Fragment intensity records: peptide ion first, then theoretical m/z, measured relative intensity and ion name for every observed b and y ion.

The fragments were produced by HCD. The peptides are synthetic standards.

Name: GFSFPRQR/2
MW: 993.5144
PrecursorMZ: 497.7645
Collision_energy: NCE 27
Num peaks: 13
175.119 999 y1
205.097 790 b2
278.669 409 y4^2
292.129 799 b3
303.178 197 y2
352.204 312 y5^2
395.720 415 y6^2
469.254 172 y7^2
556.331 482 y4
692.352 223 b6
703.400 80 y5
790.432 214 y6
820.410 480 b7

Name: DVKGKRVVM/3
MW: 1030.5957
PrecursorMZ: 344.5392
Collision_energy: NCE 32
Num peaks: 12
150.058 999 y1
215.103 91 b2
249.127 74 y2
342.711 214 b6^2
345.210 85 y6^2
392.245 73 b7^2
409.257 479 y7^2
441.780 34 b8^2
504.296 101 y4
632.391 177 y5
684.415 43 b6
689.413 982 y6

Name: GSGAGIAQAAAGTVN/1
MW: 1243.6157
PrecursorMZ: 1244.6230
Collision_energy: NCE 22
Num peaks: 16
443.225 29 b6
461.235 45 y5
514.262 53 b7
532.273 83 y6
603.310 206 y7
642.321 229 b8
713.358 491 b9
731.368 232 y8
784.395 724 b10
802.405 242 y9
855.432 847 b11
912.453 307 b12
972.511 123 y11
1013.501 562 b13
1100.569 144 y13
1112.569 999 b14

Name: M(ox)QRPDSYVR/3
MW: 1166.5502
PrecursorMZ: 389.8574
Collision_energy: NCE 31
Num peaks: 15
137.597 15 y2^2
175.119 670 y1
216.605 26 b3^2
219.129 67 y3^2
274.187 999 y2
368.685 251 y6^2
432.202 27 b3
437.251 560 y3
446.735 525 y7^2
510.765 494 y8^2
524.283 926 y4
639.310 328 y5
644.282 32 b5
731.314 30 b6
736.362 609 y6

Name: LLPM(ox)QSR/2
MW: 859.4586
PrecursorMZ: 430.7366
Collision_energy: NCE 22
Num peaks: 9
175.119 1 y1
227.175 134 b2
262.151 3 y2
317.652 999 y5^2
374.195 28 y6^2
390.210 8 y3
537.245 11 y4
634.298 484 y5
747.382 3 y6

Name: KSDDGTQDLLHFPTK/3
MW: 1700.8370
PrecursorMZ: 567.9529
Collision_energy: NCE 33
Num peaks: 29
147.113 664 y1
216.134 129 b2
248.160 156 y2
252.108 145 b5^2
315.174 385 y5^2
331.161 102 b3
345.213 999 y3
371.716 143 y6^2
424.175 154 b8^2
428.258 161 y7^2
446.188 125 b4
492.282 776 y4
503.210 94 b5
549.801 62 y9^2
604.257 206 b6
605.789 365 b11^2
628.835 224 y11^2
629.341 856 y5
679.323 277 b12^2
686.349 231 y12^2
742.425 407 y6
743.862 116 y13^2
778.373 257 b14^2
787.378 474 y14^2
847.343 610 b8
855.509 188 y7
960.427 182 b9
970.536 290 y8
1073.511 254 b10

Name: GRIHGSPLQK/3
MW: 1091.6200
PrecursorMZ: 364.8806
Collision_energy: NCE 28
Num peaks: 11
147.113 919 y1
232.640 419 b4^2
243.158 357 y4^2
261.151 440 b5^2
304.667 999 b6^2
353.193 774 b7^2
409.735 552 b8^2
485.308 567 y4
608.326 988 b6
705.379 293 b7
818.463 489 b8

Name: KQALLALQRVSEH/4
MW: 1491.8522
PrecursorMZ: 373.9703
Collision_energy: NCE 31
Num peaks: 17
110.071 540 imm H
156.077 999 y1
257.161 49 b2
285.119 15 y2
328.198 182 b3
372.151 49 y3
378.193 161 y6^2
434.735 309 y7^2
441.282 337 b4
470.254 460 y8^2
526.796 69 y9^2
554.366 90 b5
625.403 12 b6
627.321 33 y5
755.379 90 y6
868.464 37 y7
939.501 17 y8

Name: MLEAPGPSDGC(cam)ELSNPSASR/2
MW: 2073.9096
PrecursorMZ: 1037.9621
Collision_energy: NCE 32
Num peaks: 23
175.119 45 y1
245.132 306 b2
262.151 69 y2
333.188 46 y3
374.174 319 b3
420.220 33 y4
445.212 91 b4
517.273 442 y5
631.316 124 y6
718.348 218 y7
738.823 231 y14^2
767.334 114 y15^2
815.860 999 y16^2
831.432 147 y8
851.378 163 y17^2
1115.450 16 b11
1120.505 65 y10
1177.527 376 y11
1292.554 92 y12
1379.586 50 y13
1476.638 85 y14
1533.660 101 y15
1630.713 233 y16